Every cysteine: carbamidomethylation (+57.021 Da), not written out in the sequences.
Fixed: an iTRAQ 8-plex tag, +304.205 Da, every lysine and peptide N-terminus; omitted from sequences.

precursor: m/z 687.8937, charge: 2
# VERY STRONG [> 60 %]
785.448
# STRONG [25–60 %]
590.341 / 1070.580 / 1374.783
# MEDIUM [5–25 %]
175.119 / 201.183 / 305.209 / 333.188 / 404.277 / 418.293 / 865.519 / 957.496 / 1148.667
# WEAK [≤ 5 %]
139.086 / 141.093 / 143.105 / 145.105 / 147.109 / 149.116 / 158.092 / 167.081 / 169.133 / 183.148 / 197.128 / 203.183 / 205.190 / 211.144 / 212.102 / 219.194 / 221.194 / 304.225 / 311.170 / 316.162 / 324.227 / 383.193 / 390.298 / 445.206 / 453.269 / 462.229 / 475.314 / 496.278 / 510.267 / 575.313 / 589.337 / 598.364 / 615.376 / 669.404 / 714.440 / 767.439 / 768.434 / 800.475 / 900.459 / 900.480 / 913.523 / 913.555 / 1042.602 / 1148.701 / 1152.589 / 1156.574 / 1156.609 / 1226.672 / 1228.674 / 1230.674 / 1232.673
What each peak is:
175.119  y1+ +R
333.188  y3+ +GT
462.229  y4+ +E
575.313  y5+ +L
785.448  y7+ +PL
900.480  y8+ +D
957.496  y9+ +G
418.293  b1+ +I
475.314  b2+ +G
590.341  b3+ +D
800.475  b5+ +PL
913.555  b6+ +L
1042.602  b7+ +E
158.092  y1-NH3+
316.162  y3-NH3+
445.206  y4-NH3+
767.439  y7-H2O+
768.434  y7-NH3+
390.298  a1+
1374.783  parent+
183.148  int(PL-CO)
211.144  int(PL)
324.227  int(PLL)
383.193  int(GDPL)
453.269  int(PLLE)
305.209  cleaved tag
Candidates, best first:
1) IGDPLLEGTR, 0.99
PTMs: only the fixed ones
Calculated mass: 1373.7821 Da
Error: -6.7 ppm
From protein: Aldehyde dehydrogenase domain-containing protein (ALDH9A1, A0ABI7W1L9)

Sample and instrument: The sample was sourced from Felis catus. The proteins had been digested by trypsin. The measurements were made on TripleTOF 5600.